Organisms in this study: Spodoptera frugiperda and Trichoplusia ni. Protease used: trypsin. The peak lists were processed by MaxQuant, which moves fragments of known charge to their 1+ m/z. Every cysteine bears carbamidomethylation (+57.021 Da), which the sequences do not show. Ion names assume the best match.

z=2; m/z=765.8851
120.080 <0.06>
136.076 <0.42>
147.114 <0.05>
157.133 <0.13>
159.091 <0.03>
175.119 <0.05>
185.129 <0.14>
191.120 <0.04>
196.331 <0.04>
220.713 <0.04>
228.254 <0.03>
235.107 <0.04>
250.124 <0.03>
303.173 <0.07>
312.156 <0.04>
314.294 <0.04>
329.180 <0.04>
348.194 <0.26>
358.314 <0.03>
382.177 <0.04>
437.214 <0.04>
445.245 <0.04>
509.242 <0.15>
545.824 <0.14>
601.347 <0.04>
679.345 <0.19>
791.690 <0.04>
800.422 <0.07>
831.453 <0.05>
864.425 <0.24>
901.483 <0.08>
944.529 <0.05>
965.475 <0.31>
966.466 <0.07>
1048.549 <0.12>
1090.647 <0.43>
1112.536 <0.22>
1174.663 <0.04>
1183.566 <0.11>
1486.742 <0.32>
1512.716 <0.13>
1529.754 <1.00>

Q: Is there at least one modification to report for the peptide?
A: Yes; oxidation on M12.

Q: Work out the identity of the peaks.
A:
* 147.114 = y1 +K
* 509.242 = y4 +SM[Oxidation]Q
* 679.345 = y6 +GI
* 864.425 = y8 +GQ
* 965.475 = y9 +T
* 1112.536 = y10 +F
* 1183.566 = y11 +A
* 185.129 = b2 +AL
* 348.194 = b3 +Y
* 445.245 = y4-CH4SO
* 800.422 = y8-CH4SO
* 1048.549 = y10-CH4SO
* 157.133 = a2
* 235.107 = internal YA
* 382.177 = internal YAF
* 120.080 = immonium F
* 136.076 = immonium Y

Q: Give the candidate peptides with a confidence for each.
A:
1. ALYAFTGQGISM[Oxidation]QK (very strong)

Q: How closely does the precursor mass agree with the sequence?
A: The deviation from the calculated m/z of 765.8847 is +0.5 ppm.